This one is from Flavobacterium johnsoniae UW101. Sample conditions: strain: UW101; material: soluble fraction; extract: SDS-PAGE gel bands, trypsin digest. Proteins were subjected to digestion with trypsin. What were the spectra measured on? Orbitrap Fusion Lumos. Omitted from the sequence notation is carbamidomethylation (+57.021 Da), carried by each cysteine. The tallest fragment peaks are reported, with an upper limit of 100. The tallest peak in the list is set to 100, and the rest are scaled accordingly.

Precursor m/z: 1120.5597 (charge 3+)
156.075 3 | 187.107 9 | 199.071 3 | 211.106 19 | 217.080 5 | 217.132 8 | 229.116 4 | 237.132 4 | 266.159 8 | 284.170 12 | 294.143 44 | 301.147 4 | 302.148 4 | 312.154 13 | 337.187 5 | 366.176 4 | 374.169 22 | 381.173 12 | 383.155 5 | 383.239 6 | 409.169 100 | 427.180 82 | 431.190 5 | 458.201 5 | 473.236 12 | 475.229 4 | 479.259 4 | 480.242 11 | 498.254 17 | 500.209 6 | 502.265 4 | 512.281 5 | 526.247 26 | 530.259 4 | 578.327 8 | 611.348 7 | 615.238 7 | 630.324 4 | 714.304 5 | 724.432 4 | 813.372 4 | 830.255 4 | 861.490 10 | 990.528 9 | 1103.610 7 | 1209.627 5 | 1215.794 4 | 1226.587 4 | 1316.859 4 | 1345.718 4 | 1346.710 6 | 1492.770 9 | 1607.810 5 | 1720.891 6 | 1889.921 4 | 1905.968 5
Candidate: LN[Ammonia-loss]TDVVNSGPFEVVNALDFNQIEHLVEVHK
P(correct): 75%
Competing matches: none found
Fragment matches: 409.169 = b4-18, 427.180 = b4, 294.143 = b3-18, 526.247 = b5, 374.169 = int PFE, 211.106 = b2, 498.254 = a5, 312.154 = b3, 473.236 = int PFEV, 284.170 = y2, 861.490 = y7, 990.528 = y8, 1492.770 = y12, 266.159 = y2-18, 1103.610 = y9, 611.348 = y5, 1720.891 = y14, 1346.710 = y11 M+1, 383.239 = y3, 217.080 = int TD, 431.190 = int GPFE, 1905.968 = y16, 1607.810 = y13, 512.281 = y4, 724.432 = y6, 229.116 = int EV, 237.132 = int VH, 1345.718 = y11, 302.148 = int GPF, 479.259 = int EHLV, 366.176 = int EVH, 301.147 = int VNS, 199.071 = int N[Ammonia-loss]T